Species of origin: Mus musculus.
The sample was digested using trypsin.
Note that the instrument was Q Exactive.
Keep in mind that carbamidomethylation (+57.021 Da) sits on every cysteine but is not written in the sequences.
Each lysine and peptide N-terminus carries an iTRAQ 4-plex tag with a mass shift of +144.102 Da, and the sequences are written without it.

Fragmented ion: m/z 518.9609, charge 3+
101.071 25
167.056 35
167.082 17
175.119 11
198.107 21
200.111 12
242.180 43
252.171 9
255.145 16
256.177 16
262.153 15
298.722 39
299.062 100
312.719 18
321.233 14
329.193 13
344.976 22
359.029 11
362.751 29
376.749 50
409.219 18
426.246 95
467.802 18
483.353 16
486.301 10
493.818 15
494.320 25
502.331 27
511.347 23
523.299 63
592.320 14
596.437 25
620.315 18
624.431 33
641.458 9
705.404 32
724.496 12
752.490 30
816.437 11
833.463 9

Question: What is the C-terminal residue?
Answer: R = arginine.

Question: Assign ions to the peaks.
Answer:
175.119	y1 +R
329.193	y3 +GP
426.246	y4 +P
523.299	y5 +P
262.153	y5^2+
511.347	b3 +RPI
256.177	b3^2+
624.431	b4 +L
312.719	b4^2+
752.490	b5 +Q
376.749	b5^2+
255.145	y2-NH3
409.219	y4-NH3
592.320	y6-H3PO4
705.404	y7-H3PO4
833.463	y8-H3PO4
494.320	b3-NH3
467.802	b7-H3PO4^2+
483.353	a3
596.437	a4
724.496	a5
486.301	precursor-H3PO4^3+
101.071	imm. Q

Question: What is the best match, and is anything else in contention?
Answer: RPILQLS[Phospho]PPGPR (0.99)

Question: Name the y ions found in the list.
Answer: y1, y3, y4 and y5.